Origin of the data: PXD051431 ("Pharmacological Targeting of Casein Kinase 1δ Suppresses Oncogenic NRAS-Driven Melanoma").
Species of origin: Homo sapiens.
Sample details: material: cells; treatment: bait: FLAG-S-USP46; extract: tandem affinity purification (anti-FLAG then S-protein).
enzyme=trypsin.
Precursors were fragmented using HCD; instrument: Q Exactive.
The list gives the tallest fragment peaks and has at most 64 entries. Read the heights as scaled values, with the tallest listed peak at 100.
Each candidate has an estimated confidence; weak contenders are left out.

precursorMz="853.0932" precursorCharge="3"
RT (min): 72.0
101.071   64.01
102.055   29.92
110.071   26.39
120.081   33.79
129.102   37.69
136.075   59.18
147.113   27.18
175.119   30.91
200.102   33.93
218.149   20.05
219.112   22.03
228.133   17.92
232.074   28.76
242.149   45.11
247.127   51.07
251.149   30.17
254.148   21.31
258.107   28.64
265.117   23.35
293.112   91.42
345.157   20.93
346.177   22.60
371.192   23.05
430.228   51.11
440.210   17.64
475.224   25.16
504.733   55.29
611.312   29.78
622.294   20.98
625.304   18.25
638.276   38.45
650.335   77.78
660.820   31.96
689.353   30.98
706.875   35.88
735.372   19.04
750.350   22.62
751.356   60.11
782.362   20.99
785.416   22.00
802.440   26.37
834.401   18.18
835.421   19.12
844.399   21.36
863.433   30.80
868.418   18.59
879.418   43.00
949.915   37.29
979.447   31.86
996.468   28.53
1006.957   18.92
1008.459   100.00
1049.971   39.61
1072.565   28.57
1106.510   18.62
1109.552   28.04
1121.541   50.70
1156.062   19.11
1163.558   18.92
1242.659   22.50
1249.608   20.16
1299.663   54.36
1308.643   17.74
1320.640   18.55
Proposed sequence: LHEEEIQELQAQIQEQHVQID
Estimated confidence: high
Formula: C109H173N31O40; Mass error: +4.8 ppm; Intensity explained: 41%; Bonds covered: 13 of 20; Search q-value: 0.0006; Protein match: Vimentin (VIM, P08670); Taxon: Homo sapiens; Measured neutral mass: 2556.258 Da
Fragment annotation: 101.07 Q immonium | 102.06 E immonium | 110.07 H immonium | 247.13 y2 | 251.15 b2 | 371.19 internal-EIQ | 440.21 b7++ | 504.73 b8++ | 611.31 y5 | 625.30 b10++ | 638.28 b5 | 660.82 b11++ | 751.36 b6 | 868.42 y7 | 879.42 b7 | 979.45 y8-NH3 | 996.47 y8 | 1008.46 b8 | 1109.55 y9 | 1121.54 b9 | 1156.06 b19++ | 1249.61 b10 | 1308.64 y11 | 1320.64 b11